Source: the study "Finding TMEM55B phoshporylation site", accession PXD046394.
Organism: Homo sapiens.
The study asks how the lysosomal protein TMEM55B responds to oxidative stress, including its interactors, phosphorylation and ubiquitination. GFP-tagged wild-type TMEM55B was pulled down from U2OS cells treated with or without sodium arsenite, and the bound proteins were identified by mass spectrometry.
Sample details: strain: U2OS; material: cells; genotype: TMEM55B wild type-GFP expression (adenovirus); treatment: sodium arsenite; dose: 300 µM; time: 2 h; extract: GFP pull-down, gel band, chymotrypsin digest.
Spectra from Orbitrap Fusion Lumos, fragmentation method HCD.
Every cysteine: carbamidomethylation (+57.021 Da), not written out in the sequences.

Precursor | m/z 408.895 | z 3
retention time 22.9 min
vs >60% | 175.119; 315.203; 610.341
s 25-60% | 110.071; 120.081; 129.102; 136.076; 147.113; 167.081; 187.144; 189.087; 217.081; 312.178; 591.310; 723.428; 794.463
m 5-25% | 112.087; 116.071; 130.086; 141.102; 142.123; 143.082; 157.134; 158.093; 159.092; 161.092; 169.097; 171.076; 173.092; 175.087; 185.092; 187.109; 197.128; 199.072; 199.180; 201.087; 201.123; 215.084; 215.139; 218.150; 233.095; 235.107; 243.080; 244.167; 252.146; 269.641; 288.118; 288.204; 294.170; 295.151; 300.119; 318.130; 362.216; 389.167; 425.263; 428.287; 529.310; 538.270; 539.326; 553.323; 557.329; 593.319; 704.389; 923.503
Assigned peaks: 175.119 y1 +R | 312.178 y2 +H | 425.263 y3 +L | 553.323 y4 +Q | 610.341 y5 +G | 723.428 y6 +I | 362.216 y6 2+ | 794.463 y7 +A | 923.503 y8 +E | 215.139 b2 +IT | 158.093 y1-NH3 | 295.151 y2-NH3 | 593.319 y5-NH3 | 197.128 b2-H2O | 187.144 a2 | 288.118 SEA internal | 300.119 TSE-H2O internal | 318.130 TSE internal | 389.167 TSEA internal | 110.071 Imm-H | 112.087 Imm-R-NH3
Ranking:
1) ITSEAIGQLHR, 99%
Bond coverage: 9 of 10
Species: Homo sapiens
Precursor neutral mass: 1223.663 Da
Residues whose order the peaks leave open: I1-T2